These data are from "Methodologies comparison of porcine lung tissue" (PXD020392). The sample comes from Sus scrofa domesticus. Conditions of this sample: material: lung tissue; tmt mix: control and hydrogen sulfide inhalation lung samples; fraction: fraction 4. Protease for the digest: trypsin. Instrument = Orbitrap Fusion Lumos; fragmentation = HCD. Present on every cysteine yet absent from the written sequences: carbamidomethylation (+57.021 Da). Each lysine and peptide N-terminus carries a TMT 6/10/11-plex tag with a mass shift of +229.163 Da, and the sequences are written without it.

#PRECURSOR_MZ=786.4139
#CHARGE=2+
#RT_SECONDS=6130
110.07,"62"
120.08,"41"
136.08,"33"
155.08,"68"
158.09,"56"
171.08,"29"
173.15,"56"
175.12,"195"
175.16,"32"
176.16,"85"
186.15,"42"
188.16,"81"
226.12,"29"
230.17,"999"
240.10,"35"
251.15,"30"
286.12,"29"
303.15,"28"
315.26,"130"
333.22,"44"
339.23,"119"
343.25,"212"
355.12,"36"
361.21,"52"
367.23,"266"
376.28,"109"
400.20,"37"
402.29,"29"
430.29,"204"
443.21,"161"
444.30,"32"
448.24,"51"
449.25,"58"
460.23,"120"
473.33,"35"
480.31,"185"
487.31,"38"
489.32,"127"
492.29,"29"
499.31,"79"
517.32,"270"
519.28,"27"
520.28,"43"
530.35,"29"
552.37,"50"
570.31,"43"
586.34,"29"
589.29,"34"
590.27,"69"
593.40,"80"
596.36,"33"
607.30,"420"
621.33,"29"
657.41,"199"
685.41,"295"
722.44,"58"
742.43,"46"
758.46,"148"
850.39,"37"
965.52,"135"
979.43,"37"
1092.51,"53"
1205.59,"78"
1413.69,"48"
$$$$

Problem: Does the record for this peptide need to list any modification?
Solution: None to report.

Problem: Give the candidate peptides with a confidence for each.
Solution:
* HLIEQDFPGMR	99%

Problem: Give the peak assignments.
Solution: {"110.07": "imm H", "120.08": "imm F", "158.09": "y1-NH3+", "175.12": "y1+", "230.17": "tag ion", "286.12": "int PGM", "339.23": "a1+", "367.23": "b1+", "443.21": "y4-NH3+", "460.23": "y4+", "480.31": "b2+", "590.27": "y5-NH3+", "593.40": "b3+", "607.30": "y5+", "722.44": "b4+", "850.39": "y7+", "965.52": "b6+", "979.43": "y8+", "1092.51": "y9+", "1205.59": "y10+"}

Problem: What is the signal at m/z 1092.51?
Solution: The identity of the m/z 1092.51 peak is y9+: the last 9 residues (IEQDFPGMR), charge 1+.

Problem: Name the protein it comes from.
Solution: EH domain-containing protein 1 (EHD1, A0A4X1V6R3), residues 144 to 154 (not unique: other genes encoding it, 3).

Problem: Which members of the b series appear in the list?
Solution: b1, b2, b3, b4 and b6.

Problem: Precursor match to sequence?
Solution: Calculated m/z 786.4137 implies an error of +0.2 ppm.